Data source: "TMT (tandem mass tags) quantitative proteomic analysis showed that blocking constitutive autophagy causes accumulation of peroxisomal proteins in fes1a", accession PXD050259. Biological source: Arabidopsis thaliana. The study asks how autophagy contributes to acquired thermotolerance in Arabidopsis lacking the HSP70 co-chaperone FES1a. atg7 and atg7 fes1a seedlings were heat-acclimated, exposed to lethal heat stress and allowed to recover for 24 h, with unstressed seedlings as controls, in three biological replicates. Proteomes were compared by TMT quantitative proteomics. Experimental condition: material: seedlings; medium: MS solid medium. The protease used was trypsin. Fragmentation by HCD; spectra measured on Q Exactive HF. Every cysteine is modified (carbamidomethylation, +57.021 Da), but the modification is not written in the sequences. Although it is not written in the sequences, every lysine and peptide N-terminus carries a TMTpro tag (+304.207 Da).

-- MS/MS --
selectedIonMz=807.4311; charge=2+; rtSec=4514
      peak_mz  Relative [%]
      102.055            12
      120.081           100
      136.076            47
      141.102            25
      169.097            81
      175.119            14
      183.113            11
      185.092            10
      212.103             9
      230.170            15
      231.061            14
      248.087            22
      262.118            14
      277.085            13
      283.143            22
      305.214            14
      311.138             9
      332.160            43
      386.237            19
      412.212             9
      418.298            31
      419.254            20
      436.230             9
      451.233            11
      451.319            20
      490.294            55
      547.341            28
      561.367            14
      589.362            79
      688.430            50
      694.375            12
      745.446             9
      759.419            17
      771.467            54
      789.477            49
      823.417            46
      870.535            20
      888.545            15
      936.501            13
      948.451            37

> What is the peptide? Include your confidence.
NAVVTVPAYFND
Confidence: firm

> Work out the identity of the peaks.
120.081	imm F
136.076	imm Y
141.102	PA-CO internal
169.097	PA internal
231.061	y2-NH3
248.087	y2
262.118	FN internal
283.143	YF-CO internal
305.214	cleaved tag
311.138	YF internal
332.160	PAY internal
419.254	b1
490.294	b2
561.367	a3
589.362	b3
688.430	b4
771.467	b5-H2O
789.477	b5
870.535	b6-H2O
888.545	b6

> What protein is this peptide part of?
Heat shock 70 kDa protein 3 (HSP70-3, O65719), residues 145 to 156 (other genes whose proteins hold it: 11).

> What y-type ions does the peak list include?
y2.

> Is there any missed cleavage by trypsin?
None were missed.

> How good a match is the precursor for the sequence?
The computed m/z is 807.4284; the error is therefore +3.4 ppm.